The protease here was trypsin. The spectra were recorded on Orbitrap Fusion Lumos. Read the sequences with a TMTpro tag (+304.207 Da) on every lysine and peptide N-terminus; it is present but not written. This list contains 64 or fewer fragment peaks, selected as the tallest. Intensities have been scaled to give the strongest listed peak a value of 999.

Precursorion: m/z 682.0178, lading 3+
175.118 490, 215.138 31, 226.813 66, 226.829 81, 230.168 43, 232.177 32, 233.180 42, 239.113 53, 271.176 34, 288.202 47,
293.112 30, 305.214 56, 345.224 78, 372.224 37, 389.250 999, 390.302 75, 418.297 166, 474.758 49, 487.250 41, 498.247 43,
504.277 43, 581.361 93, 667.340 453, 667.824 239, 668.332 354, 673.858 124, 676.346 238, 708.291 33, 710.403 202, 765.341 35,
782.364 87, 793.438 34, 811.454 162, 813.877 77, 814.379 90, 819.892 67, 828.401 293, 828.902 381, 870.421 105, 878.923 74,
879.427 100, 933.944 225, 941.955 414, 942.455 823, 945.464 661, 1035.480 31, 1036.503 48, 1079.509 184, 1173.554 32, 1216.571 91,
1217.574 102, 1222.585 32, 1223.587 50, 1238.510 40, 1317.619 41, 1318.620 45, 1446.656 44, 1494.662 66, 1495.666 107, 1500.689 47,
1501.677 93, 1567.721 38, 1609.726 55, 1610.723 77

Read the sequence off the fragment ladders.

Taking the precursor at m/z 682.0178 with its charge of 3+, we get a neutral mass of 2043.032 Da.

y series | from C-terminus | start H2O + H+ (19.018):
y1 175.118: +156.100 = R
y2 288.202: +113.084 = L/I
y3 389.250: +101.048 = T
y4 504.277: +115.027 = D
y5 667.340: +163.063 = Y
y6 782.364: +115.024 = D
Final y -> MH+: 1261.67 = a gap (residues unknown)

b ladder (N-terminus first), start = proton (1.007):
b1 418.297: +417.290 = L/I with the terminal +304.21
b2 581.361: +163.064 = Y
b3 710.403: +129.042 = E
b4 811.454: +101.051 = T

Across the two ladders, b 811.454 to the complement of y 782.364: 451.23 = a gap (residues unknown)

That gives LYET[451.23 Da]DYDTLR; these steps do not settle the rest. Read L as L or I.

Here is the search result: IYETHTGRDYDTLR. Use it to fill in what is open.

HTGR accounts for the 451.23 gap (calc. 451.229).
Its calculated mass is 2043.035 Da, and the precursor gives 2043.032.

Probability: 99%
Assignments: 175.118 -> y1, 215.138 -> TL internal, 239.113 -> TH internal, 271.176 -> y2-NH3, 288.202 -> y2, 293.112 -> YE internal, 305.214 -> tag ion, 372.224 -> y3-NH3, 389.250 -> y3, 390.302 -> a1, 418.297 -> b1, 474.758 -> b5^2+, 487.250 -> y4-NH3, 498.247 -> y8^2+, 504.277 -> y4, 581.361 -> b2, 667.340 -> y5, 667.824 -> y11^2+, 668.332 -> y11^2+ M+1, 676.346 -> precursor-NH3^3+, 710.403 -> b3, 765.341 -> y6-NH3, 782.364 -> y6, 793.438 -> b4-H2O, 811.454 -> b4, 813.877 -> y13^2+, 814.379 -> y13^2+ M+1, 819.892 -> b11-NH3^2+, 828.401 -> b11^2+, 828.902 -> b11^2+ M+1, 878.923 -> b12^2+, 879.427 -> b12^2+ M+1, 1079.509 -> y9-NH3, 1216.571 -> y10-NH3, 1217.574 -> y10-NH3 M+1, 1317.619 -> y11-NH3, 1318.620 -> y11-NH3 M+1, 1446.656 -> y12-NH3, 1609.726 -> y13-NH3, 1610.723 -> y13-NH3 M+1